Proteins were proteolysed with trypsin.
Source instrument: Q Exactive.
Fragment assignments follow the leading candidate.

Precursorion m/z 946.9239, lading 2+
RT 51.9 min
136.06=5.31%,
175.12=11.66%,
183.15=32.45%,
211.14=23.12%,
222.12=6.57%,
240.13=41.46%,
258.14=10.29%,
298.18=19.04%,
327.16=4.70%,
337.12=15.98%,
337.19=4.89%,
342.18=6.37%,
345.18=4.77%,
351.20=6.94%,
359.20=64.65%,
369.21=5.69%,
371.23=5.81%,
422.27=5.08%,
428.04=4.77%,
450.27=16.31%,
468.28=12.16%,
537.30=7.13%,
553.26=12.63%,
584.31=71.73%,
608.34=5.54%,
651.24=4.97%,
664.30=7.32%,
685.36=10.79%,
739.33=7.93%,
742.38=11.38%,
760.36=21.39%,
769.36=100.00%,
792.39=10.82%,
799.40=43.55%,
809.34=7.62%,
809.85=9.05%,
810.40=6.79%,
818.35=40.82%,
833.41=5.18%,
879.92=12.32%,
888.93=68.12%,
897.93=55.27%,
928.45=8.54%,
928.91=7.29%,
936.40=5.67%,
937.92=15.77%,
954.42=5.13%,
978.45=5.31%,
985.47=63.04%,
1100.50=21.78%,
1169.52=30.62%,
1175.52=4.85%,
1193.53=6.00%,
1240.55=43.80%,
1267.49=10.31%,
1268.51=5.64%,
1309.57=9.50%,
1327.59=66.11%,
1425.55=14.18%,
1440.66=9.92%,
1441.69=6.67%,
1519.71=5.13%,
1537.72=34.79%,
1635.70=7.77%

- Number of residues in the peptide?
  Its length is 18 residues.

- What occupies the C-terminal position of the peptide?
  Arginine, i.e. R.

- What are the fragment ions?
  y1+ +R 175.12 | y3+ +PS 359.20 | y5+ +PQ 584.31 | y6+ +T 685.36 | y7+ +G 742.38 | y8+ +G 799.40 | y9+ +E 928.45 | y10+ +G 985.47 | y11+ +D 1100.50 | y12+ +S[Phospho] 1267.49 | y14+ +SA 1425.55 | y16+ +PL 1635.70 | y16++ 818.35 | b2+ +EK 258.14 | b4+ +PL 468.28 | y3-NH3+ 342.18 | y12-H3PO4+ 1169.52 | y13-H3PO4+ 1240.55 | y14-H3PO4+ 1327.59 | y14-H3PO4++ 664.30 | y15-H3PO4+ 1440.66 | y16-H3PO4+ 1537.72 | y16-H3PO4++ 769.36 | y16-H2O++ 809.34 | y17-H3PO4++ 833.41 | b2-H2O+ 240.13 | b3-H2O+ 337.19 | b4-H2O+ 450.27 | b5-H2O+ 537.30 | b6-H2O+ 608.34 | b8-H3PO4+ 810.40 | prec-H3PO4++ 897.93 | prec-H2O++ 937.92 | int. PL-CO 183.15 | int. PL 211.14 | int. PLS 298.18 | int. TPQ 327.16 | int. PLSA 369.21 | int. PLSAS[Phospho]D 651.24 | y16-H2O++ isotope 809.85

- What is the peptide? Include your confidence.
  * EKPLSAS[Phospho]DGEGGTPQPSR, probability 99%